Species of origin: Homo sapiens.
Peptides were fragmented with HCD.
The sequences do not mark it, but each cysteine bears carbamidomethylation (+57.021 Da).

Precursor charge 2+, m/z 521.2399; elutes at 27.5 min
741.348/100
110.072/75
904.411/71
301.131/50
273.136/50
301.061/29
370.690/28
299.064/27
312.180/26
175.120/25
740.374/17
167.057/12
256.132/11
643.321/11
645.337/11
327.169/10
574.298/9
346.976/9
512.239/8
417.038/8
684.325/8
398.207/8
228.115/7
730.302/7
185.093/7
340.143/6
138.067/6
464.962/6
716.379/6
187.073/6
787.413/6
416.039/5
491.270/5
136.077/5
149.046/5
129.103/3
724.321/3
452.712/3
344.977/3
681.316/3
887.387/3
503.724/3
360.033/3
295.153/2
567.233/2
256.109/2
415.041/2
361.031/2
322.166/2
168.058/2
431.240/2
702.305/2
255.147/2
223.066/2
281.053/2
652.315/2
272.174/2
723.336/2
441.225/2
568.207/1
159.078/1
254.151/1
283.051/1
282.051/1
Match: HYGGWEHR [99%]
Molecular formula: C47H60N16O12 | Monoisotopic mass: 1040.4577 Da | Precursor mass error: +7.3 ppm | Explained intensity: 60% | Species: Homo sapiens | Precursor neutral mass: 1040.465 Da | Order not shown by the fragments: G4-W5
Annotation: y1 at 175.12; y2 at 312.18; y3 at 441.23; y5 at 684.33; y6 at 741.35; y7 at 904.41; y7(2+) at 452.71; b2 at 301.13; b6 at 730.30; y2-NH3 at 295.15; y6-H2O at 723.34; y6-NH3 at 724.32; y7-NH3 at 887.39; b3-H2O at 340.14; a2 at 273.14; a6 at 702.31; precursor-H2O(2+) at 512.24; imm. H at 110.07; imm. Y at 136.08